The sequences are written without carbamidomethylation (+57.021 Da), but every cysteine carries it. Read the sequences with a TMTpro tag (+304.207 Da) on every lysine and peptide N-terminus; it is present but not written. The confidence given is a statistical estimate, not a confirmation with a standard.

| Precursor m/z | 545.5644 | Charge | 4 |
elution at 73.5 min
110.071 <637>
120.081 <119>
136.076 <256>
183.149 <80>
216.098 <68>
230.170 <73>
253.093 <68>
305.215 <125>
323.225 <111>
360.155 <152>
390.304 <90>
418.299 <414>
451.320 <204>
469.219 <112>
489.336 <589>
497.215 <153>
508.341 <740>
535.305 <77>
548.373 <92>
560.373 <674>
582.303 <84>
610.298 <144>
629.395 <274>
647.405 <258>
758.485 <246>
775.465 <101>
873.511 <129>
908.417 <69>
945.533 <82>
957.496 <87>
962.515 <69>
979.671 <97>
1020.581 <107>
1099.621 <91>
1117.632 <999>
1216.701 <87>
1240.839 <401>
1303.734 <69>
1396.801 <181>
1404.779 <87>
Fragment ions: y1 (451.320); y2 (508.341); y4 (758.485); y5 (873.511); y6 (1020.581); y7 (1117.632); y8 (1216.701); y9 (1303.734); y10 (1404.779); b1 (418.299); b2 (489.336); b3 (560.373); b4 (647.405); b5 (775.465); y7-18 (1099.621); b4-18 (629.395); b7-18 (945.533); a1 (390.304); int. SQ (216.098); int. DH (253.093); int. PFD (360.155); int. PFDH (497.215); int. PFDHL (610.298); imm H (110.071); imm F (120.081); tag ion (305.215)
Rank 1: IAASQTSVPFDHLGK
Confidence: very strong
Modifications: only the fixed ones
Formula: C86[13C]14H161N21[15N]4O28
Precursor mass error: -0.4 ppm
Cleavages seen: 13 of 14
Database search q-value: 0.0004
Neutral mass: 2178.228 Da

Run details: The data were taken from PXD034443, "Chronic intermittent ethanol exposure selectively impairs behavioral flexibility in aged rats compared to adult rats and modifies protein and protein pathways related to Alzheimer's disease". The analysed material came from Rattus norvegicus. Conditions of this sample: material: hippocampus; time: young adult (8 weeks old at start); tmt mix: ethanol gavage and water gavage rats; fraction: 9. Enzymatic digestion was performed using trypsin. Run on Q Exactive HF.